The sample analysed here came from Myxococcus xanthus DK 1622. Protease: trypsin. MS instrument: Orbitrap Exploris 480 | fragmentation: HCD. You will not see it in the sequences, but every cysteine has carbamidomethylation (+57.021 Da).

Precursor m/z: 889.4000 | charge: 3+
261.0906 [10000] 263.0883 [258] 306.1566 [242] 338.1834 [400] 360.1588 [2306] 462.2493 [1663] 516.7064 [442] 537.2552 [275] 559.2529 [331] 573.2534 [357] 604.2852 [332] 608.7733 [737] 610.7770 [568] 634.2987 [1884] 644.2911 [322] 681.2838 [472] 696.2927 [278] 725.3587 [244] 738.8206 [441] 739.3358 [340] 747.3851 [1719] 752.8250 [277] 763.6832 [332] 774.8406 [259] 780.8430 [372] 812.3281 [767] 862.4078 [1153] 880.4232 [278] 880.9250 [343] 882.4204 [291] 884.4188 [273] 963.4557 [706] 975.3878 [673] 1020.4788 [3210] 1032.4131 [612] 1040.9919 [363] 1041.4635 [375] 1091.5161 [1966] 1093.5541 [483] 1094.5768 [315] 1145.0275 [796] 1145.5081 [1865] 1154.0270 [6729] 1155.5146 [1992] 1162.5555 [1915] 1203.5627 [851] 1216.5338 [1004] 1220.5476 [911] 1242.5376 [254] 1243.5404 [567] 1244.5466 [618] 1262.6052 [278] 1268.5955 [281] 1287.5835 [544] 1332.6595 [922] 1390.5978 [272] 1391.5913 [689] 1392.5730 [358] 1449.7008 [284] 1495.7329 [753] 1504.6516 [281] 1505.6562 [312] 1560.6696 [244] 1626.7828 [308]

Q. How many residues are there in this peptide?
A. Length: 25 residues.

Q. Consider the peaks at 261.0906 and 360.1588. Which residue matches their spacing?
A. It works out to 99.0682, which fits valine (V) (residue mass 99.0684).

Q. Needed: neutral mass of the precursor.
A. That works out to 2665.178 Da: (m/z − 1.00728) × 3.

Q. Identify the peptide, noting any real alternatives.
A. MEVPESETHMYGIAAGTDLGDGVMR [99%]

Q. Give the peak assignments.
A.
m/z 261.09: b2
m/z 306.16: y2
m/z 360.16: b3
m/z 462.25: y4
m/z 537.26: y11-H2O 2+
m/z 634.30: y6
m/z 681.28: int(PESETH)
m/z 696.29: b12 2+
m/z 747.39: y7
m/z 752.83: b13 2+
m/z 862.41: y8
m/z 882.42: y17 2+
m/z 963.46: y9
m/z 1020.48: y10
m/z 1040.99: y20 2+
m/z 1091.52: y11
m/z 1145.03: y22-H2O 2+
m/z 1145.51: y12-NH3
m/z 1154.03: y22 2+
m/z 1162.56: y12
m/z 1203.56: y23 2+
m/z 1332.66: y14
m/z 1495.73: y15
m/z 1504.65: b13
m/z 1505.66: b13 isotope
m/z 1626.78: y16